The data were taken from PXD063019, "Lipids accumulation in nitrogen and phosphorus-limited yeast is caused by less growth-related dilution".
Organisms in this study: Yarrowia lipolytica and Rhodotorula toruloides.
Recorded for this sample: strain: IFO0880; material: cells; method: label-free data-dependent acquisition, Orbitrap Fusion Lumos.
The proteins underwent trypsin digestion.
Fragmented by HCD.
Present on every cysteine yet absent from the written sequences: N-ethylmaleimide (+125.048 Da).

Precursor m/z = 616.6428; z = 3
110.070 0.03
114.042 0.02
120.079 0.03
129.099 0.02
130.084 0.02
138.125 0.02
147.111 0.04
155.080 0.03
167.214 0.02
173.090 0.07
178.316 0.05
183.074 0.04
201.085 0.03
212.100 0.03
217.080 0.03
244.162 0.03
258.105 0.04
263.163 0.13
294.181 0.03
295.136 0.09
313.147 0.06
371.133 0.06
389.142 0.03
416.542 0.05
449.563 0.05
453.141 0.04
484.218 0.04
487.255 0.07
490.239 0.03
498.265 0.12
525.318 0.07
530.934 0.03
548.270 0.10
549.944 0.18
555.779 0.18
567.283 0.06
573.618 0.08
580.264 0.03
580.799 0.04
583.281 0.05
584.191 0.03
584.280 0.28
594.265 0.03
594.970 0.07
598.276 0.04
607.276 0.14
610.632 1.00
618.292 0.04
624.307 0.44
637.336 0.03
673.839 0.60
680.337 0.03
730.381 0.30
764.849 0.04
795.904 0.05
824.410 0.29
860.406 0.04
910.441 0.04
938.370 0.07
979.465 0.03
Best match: EAGMIVHDQNVEPRPR, very high, 99%
Theoretical neutral mass: 1846.9108 Da
Mass error: -2.3 ppm
Matched intensity: 68%
Bonds covered: 9 of 15
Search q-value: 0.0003
Precursor neutral mass: 1846.907 Da
Matched peaks: 525.318 = y4, 263.163 = y4^2, 498.265 = y8^2, 555.779 = y9^2, 624.307 = y10^2, 673.839 = y11^2, 730.381 = y12^2, 795.904 = y13^2, 530.934 = y13^3, 824.410 = y14^2, 549.944 = y14^3, 573.618 = y15^3, 201.085 = b2, 258.105 = b3, 389.142 = b4, 637.336 = y5-NH3, 183.074 = b2-H2O, 371.133 = b4-H2O, 484.218 = b5-H2O, 583.281 = b6-H2O, 173.090 = a2, 610.632 = precursor-H2O^3, 110.070 = immonium H